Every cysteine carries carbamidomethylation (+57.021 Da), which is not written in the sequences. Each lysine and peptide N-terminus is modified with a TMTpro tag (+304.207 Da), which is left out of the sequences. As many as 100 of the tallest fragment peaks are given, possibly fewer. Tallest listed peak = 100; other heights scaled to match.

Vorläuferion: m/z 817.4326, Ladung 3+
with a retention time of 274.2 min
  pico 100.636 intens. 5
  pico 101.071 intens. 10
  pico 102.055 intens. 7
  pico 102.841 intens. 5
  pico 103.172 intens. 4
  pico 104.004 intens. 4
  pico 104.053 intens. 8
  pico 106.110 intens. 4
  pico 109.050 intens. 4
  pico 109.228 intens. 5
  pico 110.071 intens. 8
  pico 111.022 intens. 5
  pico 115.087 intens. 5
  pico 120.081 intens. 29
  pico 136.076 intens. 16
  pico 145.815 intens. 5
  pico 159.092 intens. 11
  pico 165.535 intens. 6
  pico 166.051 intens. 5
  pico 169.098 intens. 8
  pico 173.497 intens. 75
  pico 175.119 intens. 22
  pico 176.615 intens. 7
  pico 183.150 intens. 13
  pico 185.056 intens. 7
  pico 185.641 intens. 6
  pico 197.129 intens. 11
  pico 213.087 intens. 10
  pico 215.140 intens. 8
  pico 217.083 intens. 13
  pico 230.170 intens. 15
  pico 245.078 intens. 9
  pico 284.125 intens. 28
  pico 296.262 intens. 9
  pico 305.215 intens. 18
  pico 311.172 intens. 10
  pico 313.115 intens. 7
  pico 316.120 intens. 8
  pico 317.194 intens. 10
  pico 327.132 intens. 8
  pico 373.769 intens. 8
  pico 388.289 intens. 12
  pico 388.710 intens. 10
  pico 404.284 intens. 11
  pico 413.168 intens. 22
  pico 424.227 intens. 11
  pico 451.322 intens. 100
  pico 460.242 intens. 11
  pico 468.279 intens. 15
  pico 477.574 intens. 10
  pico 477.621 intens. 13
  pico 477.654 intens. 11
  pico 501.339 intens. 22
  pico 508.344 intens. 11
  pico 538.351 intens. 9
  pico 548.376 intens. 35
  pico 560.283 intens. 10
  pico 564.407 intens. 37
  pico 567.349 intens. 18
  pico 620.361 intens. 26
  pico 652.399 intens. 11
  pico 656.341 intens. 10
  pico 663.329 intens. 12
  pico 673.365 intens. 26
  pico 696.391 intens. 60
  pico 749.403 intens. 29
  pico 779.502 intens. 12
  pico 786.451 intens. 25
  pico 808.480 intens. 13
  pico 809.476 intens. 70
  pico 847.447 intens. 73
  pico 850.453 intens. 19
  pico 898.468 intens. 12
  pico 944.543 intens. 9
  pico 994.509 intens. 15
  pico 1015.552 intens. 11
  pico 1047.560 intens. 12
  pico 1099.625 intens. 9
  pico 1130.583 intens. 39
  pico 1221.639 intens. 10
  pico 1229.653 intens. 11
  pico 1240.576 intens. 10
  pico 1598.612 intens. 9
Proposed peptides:
  YVQ[Deamidated]LPADEVDTQLLQDAAR | confident, 99%
Modifications: deamidation on Q3 | Monoisotopic mass: 2449.2661 Da | Intensity explained: 32% | Cleavages seen: 12 of 18 | Protein: U6 snRNA-associated Sm-like protein LSm2 (Lsm2, O35900) | Location: 69-87 | Taxon: Mus musculus | Neutral mass: 2449.276 Da
Fragment annotation:
m/z 175.119: y1
m/z 317.194: y3
m/z 560.283: y5
m/z 673.365: y6
m/z 786.451: y7
m/z 1015.552: y9
m/z 1130.583: y10
m/z 1229.653: y11
m/z 468.279: b1
m/z 567.349: b2
m/z 696.391: b3
m/z 809.476: b4
m/z 1221.639: b8
m/z 656.341: y6-NH3
m/z 284.125: int(PAD)
m/z 413.168: int(PADE)
m/z 101.071: Q immonium
m/z 102.055: E immonium
m/z 136.076: Y immonium
m/z 305.215: cleaved tag

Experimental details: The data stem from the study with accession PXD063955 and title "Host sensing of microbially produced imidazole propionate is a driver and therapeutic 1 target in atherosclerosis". The sample under study is from Mus musculus. Proteins were proteolysed with trypsin. Instrument: Orbitrap Fusion, HCD.